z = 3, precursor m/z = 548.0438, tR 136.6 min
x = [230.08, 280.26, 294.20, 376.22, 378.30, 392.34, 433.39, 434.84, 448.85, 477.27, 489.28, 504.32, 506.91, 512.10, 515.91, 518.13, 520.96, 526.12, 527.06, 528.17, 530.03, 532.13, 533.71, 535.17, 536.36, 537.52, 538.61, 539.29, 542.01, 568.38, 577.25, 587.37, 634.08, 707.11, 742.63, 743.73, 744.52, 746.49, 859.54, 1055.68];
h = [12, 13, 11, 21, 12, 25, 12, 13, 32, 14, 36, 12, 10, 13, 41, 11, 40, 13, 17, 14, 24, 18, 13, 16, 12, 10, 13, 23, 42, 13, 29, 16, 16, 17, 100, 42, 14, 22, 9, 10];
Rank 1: [TMT6plex]-K[TMT6plex]PVLGSIIK[TMT6plex] 0.99
Mods: a TMT 6/10/11-plex tag on the N-terminus, a TMT 6/10/11-plex tag on K1 and a TMT 6/10/11-plex tag on K9
Formula: C69[13C]12H143N14[15N]3O17
Mass error: -4.0 ppm
Explained intensity: 41%
Cleavages seen: 7 of 8
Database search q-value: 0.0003
Protein: Phenylalanine-4-hydroxylase (Pah, P04176)
Observed mass: 1641.110 Da
Cleavage: one end was not made by the enzyme
Assignments: 542.01 is precursor-H2O+++, 520.96 is b6++, 489.28 is y2+, 448.85 is b4++, 577.25 is b7++, 392.34 is b3++, 746.49 is y5+, 376.22 is y1+, 587.37 is b1+, 634.08 is b8++, 477.27 is b5++, 568.38 is b7-H2O++, 294.20 is b1++, 1055.68 is y8+, 859.54 is y6+

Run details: Origin (species): Rattus norvegicus. Sample details: strain: Han Wistar (RjHan:WI); time: 12 weeks on diet; diet: CDAA and CSAA animals mixed in one TMT plex. The proteins underwent trypsin digestion. Fragment spectra were generated by CID and measured on Orbitrap Fusion Lumos. Fragment tolerance: 0.5 m/z.